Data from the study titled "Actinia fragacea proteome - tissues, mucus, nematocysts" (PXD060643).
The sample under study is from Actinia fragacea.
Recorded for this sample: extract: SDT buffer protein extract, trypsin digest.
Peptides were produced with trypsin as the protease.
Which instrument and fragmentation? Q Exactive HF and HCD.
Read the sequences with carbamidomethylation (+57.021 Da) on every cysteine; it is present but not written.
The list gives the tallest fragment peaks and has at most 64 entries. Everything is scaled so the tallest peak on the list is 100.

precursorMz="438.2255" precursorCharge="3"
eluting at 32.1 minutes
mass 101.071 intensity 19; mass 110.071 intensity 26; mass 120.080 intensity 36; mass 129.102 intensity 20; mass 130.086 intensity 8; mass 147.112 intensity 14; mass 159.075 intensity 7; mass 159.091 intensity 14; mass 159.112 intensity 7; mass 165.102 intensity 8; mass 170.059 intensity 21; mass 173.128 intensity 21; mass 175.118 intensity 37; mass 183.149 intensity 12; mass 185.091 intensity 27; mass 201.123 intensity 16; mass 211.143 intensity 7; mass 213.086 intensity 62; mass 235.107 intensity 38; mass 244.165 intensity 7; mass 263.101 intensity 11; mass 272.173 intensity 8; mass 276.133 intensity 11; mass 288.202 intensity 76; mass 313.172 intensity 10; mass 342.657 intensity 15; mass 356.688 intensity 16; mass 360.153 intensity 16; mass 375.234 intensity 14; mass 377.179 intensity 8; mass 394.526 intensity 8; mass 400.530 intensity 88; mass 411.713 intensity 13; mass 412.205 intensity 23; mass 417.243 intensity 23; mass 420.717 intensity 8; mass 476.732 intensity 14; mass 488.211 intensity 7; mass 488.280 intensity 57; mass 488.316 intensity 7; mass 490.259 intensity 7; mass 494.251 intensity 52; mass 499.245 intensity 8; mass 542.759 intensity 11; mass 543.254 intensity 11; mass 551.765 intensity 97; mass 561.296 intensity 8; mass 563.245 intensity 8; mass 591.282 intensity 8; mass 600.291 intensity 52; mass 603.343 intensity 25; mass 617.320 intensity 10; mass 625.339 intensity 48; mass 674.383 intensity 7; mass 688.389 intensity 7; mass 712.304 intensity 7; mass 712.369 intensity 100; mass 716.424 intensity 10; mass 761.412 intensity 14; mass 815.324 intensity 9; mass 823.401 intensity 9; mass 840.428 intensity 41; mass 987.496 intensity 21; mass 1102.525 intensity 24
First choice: LPDFQSHAEIR (firm, 99%)
Modified residues: none
Theoretical neutral mass: 1311.6571 Da
Mass error: -1.9 ppm
Share of listed intensity explained: 77%
Cleavages seen: 10 of 10
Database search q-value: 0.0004
Order taken from the database: none
Ion assignments: 101.071 [Q immonium] | 110.071 [H immonium] | 120.080 [F immonium] | 175.118 [y1] | 183.149 [a2] | 185.091 [int PD-CO] | 211.143 [b2] | 213.086 [int PD] | 235.107 [int DF-CO] | 263.101 [int DF] | 276.133 [int FQ] | 288.202 [y2] | 313.172 [y5++] | 356.688 [y6++] | 360.153 [int PDF] | 400.530 [y10+++] | 411.713 [y7-H2O++] | 412.205 [y7-NH3++] | 417.243 [y3] | 420.717 [y7++] | 488.211 [int PDFQ] | 488.280 [y4] | 494.251 [y8++] | 542.759 [y9-H2O++] | 543.254 [y9-NH3++] | 551.765 [y9++] | 591.282 [y10-H2O++] | 600.291 [y10++] | 625.339 [y5] | 712.304 [int PDFQSH] | 712.369 [y6] | 823.401 [y7-NH3] | 840.428 [y7] | 987.496 [y8] | 1102.525 [y9]